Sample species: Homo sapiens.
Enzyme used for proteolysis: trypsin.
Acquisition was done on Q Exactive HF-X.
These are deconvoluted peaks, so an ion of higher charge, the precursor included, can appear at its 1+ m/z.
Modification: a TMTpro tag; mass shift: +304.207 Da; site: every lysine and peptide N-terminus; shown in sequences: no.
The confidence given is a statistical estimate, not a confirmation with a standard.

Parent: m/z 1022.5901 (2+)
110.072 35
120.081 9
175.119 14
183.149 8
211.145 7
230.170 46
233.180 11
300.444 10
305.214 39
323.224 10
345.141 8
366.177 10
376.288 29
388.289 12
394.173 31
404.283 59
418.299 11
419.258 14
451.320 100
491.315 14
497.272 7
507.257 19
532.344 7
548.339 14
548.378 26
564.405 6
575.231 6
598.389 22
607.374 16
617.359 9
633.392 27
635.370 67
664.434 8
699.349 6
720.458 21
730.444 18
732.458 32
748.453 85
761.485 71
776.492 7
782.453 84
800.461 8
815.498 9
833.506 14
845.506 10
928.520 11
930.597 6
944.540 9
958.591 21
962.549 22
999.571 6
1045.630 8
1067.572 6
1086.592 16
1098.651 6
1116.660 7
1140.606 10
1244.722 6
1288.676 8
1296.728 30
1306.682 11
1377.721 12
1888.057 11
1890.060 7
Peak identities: 451.32 = y1, 598.39 = y2, 800.46 = y3, 928.52 = y4, 1086.59 = y6, 1296.73 = y8, 404.28 = b1, 491.32 = b2, 548.34 = b3, 635.37 = b4, 748.45 = b5, 845.51 = b6, 958.59 = b7, 1045.63 = b8, 1116.66 = b9, 1244.72 = b10, 782.45 = y3-H2O, 617.36 = b4-H2O, 730.44 = b5-H2O, 1098.65 = b9-H2O, 376.29 = a1, 607.37 = a4, 720.46 = a5, 930.60 = a7, 183.15 = LP-CO internal, 211.15 = LP internal, 497.27 = PISAQ internal, 699.35 = PISAQW(ox) internal, 120.08 = imm(F), 305.21 = whole tag
Top hit: VSGSLPISAQW(ox)FK - probable
Modified residues: oxidation on W11; Molecular formula: C83[13C]14H152N18[15N]4O25; Calculated monoisotopic mass: 2043.1650 Da; Mass error: +0.3 ppm; Bond coverage: 12 of 12; Source protein: Titin (TTN, Q8WZ42); Residues: 6187-6199; Observed mass: 2043.166 Da; Order not fixed by the main ion series: none